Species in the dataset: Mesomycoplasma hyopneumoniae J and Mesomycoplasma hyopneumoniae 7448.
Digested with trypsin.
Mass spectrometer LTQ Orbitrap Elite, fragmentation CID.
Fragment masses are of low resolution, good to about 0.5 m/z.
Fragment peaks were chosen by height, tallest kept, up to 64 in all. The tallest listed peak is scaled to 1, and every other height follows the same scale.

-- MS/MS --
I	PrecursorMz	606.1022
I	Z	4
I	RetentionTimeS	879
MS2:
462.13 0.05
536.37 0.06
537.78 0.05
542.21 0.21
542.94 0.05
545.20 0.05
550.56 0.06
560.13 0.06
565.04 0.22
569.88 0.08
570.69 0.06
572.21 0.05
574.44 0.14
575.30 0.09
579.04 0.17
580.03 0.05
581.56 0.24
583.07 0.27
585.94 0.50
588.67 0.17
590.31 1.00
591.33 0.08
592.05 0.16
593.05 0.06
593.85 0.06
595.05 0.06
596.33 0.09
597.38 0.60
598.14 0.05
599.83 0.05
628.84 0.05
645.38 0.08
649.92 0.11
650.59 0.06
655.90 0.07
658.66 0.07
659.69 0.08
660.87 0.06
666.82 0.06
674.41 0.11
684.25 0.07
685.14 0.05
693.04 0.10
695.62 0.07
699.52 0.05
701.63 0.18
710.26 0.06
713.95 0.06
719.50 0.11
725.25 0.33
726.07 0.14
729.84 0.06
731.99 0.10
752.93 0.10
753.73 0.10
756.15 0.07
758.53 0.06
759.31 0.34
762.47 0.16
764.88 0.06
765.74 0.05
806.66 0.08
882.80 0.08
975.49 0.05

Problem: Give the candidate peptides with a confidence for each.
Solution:
1. M[Oxidation]TAHLIDRTRKPIVDALKQAK (90%)

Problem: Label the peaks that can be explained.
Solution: 693.04 b18 3+; 701.63 y18 3+; 725.25 y19 3+; 759.31 b20 3+

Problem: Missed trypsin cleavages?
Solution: 3: after R8, R10 and K18.